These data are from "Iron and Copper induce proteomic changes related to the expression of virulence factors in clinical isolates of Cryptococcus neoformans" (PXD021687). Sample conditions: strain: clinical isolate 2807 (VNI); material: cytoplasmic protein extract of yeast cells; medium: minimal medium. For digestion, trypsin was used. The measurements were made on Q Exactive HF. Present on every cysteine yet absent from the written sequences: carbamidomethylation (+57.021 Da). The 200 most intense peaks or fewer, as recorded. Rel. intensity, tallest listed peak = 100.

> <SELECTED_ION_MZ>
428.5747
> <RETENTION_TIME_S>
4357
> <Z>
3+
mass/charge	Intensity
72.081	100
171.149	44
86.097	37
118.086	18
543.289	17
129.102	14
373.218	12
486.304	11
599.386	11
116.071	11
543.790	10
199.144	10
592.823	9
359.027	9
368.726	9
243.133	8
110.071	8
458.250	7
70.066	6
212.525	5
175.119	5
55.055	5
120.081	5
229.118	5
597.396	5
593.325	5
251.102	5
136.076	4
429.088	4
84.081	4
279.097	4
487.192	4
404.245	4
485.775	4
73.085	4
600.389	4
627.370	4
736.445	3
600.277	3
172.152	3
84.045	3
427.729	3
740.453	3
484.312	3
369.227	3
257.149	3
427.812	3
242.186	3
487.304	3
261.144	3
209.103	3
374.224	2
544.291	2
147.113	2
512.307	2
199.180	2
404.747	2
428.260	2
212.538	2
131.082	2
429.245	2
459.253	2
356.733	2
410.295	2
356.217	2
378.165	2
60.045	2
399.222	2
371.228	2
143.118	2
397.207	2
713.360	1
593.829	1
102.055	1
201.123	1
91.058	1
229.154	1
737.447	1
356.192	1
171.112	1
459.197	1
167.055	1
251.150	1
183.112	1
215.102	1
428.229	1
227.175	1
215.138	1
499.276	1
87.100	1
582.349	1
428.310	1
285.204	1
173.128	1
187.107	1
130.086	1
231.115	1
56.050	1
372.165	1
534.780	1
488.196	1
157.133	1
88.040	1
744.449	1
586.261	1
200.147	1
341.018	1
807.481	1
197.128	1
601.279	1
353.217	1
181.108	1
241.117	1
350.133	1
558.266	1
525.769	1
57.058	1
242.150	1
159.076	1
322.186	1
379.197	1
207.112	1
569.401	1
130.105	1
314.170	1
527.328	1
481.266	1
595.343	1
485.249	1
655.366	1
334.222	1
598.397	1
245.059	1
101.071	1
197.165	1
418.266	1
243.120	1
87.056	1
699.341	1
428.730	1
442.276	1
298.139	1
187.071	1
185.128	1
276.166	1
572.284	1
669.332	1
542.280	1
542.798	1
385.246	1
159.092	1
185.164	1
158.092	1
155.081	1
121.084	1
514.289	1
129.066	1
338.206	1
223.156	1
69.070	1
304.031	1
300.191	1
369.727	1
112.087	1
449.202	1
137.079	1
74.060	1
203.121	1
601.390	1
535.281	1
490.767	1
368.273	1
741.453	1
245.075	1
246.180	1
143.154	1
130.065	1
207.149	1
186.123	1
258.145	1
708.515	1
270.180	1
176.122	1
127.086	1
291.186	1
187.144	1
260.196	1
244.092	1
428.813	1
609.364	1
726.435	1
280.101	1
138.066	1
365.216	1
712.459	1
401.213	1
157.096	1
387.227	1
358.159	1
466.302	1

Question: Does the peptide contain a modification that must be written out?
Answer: Yes, it has deamidation on N3.

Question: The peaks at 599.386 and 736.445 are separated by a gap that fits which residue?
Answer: The gap comes to 137.059. The residue that fits is histidine (H), residue mass 137.059.

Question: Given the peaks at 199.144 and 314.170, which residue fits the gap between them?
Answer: Difference 115.026, in line with asparagine (N) with deamidation (residue mass 115.027).

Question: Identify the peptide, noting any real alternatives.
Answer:
* VVN(+0.98)YAHLLPTR: 99%

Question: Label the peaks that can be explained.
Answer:
- y1+, 175.12
- y2+, 276.17
- y3+, 373.22
- y4+, 486.30
- y5+, 599.39
- y6+, 736.45
- y6++, 368.73
- y7+, 807.48
- y7++, 404.25
- y8++, 485.78
- y9++, 543.29
- y10++, 592.82
- b2+, 199.14
- b3+, 314.17
- y1-NH3+, 158.09
- y3-NH3+, 356.19
- y9-NH3++, 534.78
- a2+, 171.15
- internal AH-CO, 181.11
- internal VN(+0.98)-CO, 187.11
- internal LL-CO, 199.18
- internal AH, 209.10
- internal VN(+0.98), 215.10
- internal HL-CO, 223.16
- internal LL, 227.18
- internal N(+0.98)Y-CO, 251.10
- internal HL, 251.15
- internal N(+0.98)Y, 279.10
- internal AHL, 322.19
- internal N(+0.98)YA, 350.13
- internal YAH, 372.17
- internal VN(+0.98)Y, 378.17
- internal VN(+0.98)YA, 449.20
- internal YAHL, 485.25
- internal N(+0.98)YAH, 487.19
- P immonium, 70.07
- V immonium, 72.08
- T immonium, 74.06
- L/I immonium, 86.10
- H immonium, 110.07
- R-NH3 immonium, 112.09
- Y immonium, 136.08
- V immonium isotope, 73.09
- L/I immonium isotope, 87.10
- Y immonium isotope, 137.08
- a2+ isotope, 172.15
- y1+ isotope, 176.12
- b2+ isotope, 200.15
- internal N(+0.98)Y isotope, 280.10
- y6++ isotope, 369.23
- y6++ 2nd isotope, 369.73
- y3+ isotope, 374.22
- y7++ isotope, 404.75
- y4+ isotope, 487.30
- internal N(+0.98)YAH isotope, 488.20
- y9-NH3++ isotope, 535.28
- y9++ isotope, 543.79
- y9++ 2nd isotope, 544.29
- y10++ isotope, 593.33
- y10++ 2nd isotope, 593.83
- y5+ isotope, 600.39
- y5+ 2nd isotope, 601.39
- y6+ isotope, 737.45

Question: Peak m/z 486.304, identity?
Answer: Identity of m/z 486.304: y4+ - the last 4 residues (LPTR), charge 1+.

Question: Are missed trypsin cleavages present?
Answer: No missed sites.

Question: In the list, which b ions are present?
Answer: b2 and b3.

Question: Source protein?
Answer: Large subunit ribosomal protein L27e (CNAG_00779, J9VMM1), residues 74 to 84.